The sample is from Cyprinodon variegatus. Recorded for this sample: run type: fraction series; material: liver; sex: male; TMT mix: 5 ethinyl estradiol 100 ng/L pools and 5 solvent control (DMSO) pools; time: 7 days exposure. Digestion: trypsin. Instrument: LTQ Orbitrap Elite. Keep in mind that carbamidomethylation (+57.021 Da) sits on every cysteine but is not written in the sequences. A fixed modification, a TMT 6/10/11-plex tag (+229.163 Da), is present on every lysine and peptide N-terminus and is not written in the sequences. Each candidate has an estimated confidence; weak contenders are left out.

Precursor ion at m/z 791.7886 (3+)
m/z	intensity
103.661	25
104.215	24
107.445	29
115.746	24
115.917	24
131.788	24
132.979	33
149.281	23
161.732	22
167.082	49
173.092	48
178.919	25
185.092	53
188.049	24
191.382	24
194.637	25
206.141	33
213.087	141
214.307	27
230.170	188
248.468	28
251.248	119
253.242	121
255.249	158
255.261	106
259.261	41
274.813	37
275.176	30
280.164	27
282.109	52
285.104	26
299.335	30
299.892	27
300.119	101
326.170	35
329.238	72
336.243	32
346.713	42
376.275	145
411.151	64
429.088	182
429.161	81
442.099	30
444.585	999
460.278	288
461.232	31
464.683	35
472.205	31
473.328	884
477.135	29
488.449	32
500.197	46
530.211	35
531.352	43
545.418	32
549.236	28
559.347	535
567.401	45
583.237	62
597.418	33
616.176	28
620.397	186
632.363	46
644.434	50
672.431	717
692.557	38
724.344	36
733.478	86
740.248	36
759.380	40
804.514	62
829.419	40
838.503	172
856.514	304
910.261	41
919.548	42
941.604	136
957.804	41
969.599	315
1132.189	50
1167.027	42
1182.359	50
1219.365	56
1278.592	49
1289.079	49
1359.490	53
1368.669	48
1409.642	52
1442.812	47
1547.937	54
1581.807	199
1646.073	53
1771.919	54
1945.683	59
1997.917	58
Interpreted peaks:
- 473.328: y2
- 672.431: b4
- 559.347: b3
- 969.599: b7
- 856.514: b6
- 460.278: b2
- 230.170: tag ion
- 620.397: y3
- 838.503: b6-H2O
- 376.275: y1
- 213.087: internal-PD
- 941.604: a7
- 300.119: internal-PDS
- 733.478: y4
- 429.161: internal-PDSE
- 329.238: b1
- 804.514: y5
- 185.092: internal-PS
- 282.109: internal-PDS-H2O
- 644.434: a4
- 167.082: internal-PS-H2O
- 173.092: internal-AT
- 500.197: internal-PDSEA
- 531.352: a3
- 326.170: internal-LPD
Best match: VMVIPSLPDSEATALFPK
Confidence in the match: 99%
Other contenders: none found
Mass error: +0.4 ppm
Bonds covered: 11 of 17
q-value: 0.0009
Residues whose order the peaks leave open: P5-S6, P8-T13